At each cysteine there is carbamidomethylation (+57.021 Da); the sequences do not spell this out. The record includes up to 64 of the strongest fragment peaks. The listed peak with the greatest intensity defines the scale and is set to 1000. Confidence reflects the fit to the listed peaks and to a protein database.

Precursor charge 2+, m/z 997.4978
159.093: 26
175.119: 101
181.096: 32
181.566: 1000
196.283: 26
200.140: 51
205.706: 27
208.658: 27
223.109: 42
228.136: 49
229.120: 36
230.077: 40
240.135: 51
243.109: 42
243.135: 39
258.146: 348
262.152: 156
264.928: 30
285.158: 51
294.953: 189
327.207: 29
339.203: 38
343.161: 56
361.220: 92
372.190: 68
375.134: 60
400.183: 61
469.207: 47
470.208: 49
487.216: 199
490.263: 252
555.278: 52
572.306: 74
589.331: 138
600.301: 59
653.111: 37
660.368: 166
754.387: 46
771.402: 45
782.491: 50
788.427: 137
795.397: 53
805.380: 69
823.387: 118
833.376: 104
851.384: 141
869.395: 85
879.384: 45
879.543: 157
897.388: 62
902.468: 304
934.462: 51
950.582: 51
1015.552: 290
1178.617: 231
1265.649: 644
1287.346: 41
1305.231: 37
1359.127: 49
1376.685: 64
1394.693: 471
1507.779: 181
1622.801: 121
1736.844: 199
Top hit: SK[Acetyl]NDLESYLNQAVEVSR
How sure: 99%
Also possible: n/a
Modified residues: acetylation on K2
Precursor mass error: +2.9 ppm
Share of listed intensity explained: 64%
Backbone bonds with an ion: 15 of 16
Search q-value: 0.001
From protein: Multifunctional protein URA2 (URA2, P07259)
Residues: 1150-1166
Organism: Saccharomyces cerevisiae
Precursor neutral mass: 1992.981 Da
Termini: one end was not made by the enzyme
Order not shown by the fragments: S1-K2
Peak annotations: 175.119 (y(1)), 262.152 (y(2)), 361.220 (y(3)), 490.263 (y(4)), 589.331 (y(5)), 660.368 (y(6)), 788.427 (y(7)), 902.468 (y(8)), 1015.552 (y(9)), 1178.617 (y(10)), 1265.649 (y(11)), 1394.693 (y(12)), 1507.779 (y(13)), 754.387 (y(13)++), 1622.801 (y(14)), 1736.844 (y(15)), 258.146 (b(2)), 372.190 (b(3)), 487.216 (b(4)), 600.301 (b(5)), 572.306 (y(5)-NH3), 771.402 (y(7)-NH3), 1376.685 (y(12)-H2O), 240.135 (b(2)-H2O), 469.207 (b(4)-H2O), 200.140 (internal-LN-CO), 228.136 (internal-LN), 229.120 (internal-DL), 230.077 (internal-ND), 243.109 (internal-NQ), 243.135 (internal-LE), 285.158 (internal-K[Acetyl]N), 343.161 (internal-NDL), 400.183 (internal-K[Acetyl]ND)

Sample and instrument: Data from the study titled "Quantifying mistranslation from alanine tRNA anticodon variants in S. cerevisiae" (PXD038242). The sample under study is from Saccharomyces cerevisiae. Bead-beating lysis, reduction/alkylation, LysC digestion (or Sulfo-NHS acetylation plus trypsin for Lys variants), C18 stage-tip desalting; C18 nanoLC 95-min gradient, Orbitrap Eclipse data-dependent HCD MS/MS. Sample details: material: cells; medium: medium lacking leucine and uracil. Enzyme used for proteolysis: trypsin. Instrument: Orbitrap Eclipse (fragmentation by HCD).